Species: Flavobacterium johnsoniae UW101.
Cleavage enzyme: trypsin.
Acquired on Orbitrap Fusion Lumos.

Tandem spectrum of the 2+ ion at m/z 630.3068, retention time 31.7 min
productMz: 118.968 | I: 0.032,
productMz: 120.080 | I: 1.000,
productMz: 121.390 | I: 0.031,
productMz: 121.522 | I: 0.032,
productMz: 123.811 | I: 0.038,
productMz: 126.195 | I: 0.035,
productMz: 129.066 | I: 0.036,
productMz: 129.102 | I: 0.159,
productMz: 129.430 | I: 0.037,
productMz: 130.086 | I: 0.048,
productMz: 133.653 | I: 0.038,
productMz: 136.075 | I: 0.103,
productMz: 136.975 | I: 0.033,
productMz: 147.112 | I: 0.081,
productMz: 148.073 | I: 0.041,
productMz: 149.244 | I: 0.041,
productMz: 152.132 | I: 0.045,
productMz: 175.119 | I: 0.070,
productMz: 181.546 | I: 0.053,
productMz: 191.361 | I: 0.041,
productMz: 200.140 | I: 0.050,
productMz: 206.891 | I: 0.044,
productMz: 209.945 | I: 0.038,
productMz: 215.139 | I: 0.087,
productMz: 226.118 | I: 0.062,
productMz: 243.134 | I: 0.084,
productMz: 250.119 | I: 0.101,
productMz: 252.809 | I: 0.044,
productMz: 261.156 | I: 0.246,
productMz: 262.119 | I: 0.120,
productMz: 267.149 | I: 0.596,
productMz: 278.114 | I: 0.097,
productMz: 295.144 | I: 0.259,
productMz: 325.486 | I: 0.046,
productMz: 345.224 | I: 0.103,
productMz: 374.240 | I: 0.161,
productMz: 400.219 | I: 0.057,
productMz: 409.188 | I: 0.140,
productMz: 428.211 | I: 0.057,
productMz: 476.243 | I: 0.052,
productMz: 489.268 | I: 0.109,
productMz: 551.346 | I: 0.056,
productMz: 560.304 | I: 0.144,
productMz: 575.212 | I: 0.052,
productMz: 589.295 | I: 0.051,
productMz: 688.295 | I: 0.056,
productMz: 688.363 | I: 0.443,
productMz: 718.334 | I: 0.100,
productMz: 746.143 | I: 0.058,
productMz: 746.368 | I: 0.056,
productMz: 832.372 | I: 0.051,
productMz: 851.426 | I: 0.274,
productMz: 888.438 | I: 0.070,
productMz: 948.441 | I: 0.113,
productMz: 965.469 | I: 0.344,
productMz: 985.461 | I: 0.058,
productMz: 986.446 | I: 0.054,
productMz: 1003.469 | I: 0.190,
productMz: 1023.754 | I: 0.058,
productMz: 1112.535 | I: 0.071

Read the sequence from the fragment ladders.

The precursor at m/z 630.3068 with charge 2+ has a neutral mass of 1258.599 Da.

Series: y; read from: C-terminus; start: water plus a proton (19.018):
y1 147.112: +128.094 = K
y2 261.156: +114.044 = N
y3 374.240: +113.084 = L/I
y4 489.268: +115.028 = D
y5 560.304: +71.036 = A
y? 688.363: +128.059 = perhaps Q, or A + G (order unknown)
y? 851.426: +163.063 = Y
y? 965.469: +114.043 = N
y? 1112.535: +147.066 = F
From the last y ion to the intact peptide (MH+): 147.07 = F

The b series goes from the N-terminus, and its starting value is a proton (1.007):
b2 295.144: +294.137 = a mass that would fit F + F
b3 409.188: +114.044 = N

Partial sequence: FFNY[gap 128.059]ADLNK. Each L may be isoleucine.

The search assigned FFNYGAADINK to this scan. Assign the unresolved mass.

128.059 = GA (calculated 128.059)
Calculated mass 1258.598 Da; observed 1258.599 Da.

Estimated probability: 99%
Matched peaks:
ion	m/z
imm F	120.080
a2	267.149
y7	688.363
y9	965.469
y8	851.426
b2	295.144
y2	261.156
y3	374.240
y1-H2O	129.102
y5	560.304
b3	409.188
int(FN)	262.119
y9-NH3	948.441
y4	489.268
imm Y	136.075
int(NY-CO)	250.119
int(NY)	278.114
y1	147.112
y10	1112.535
y1-NH3	130.086
int(GA)	129.066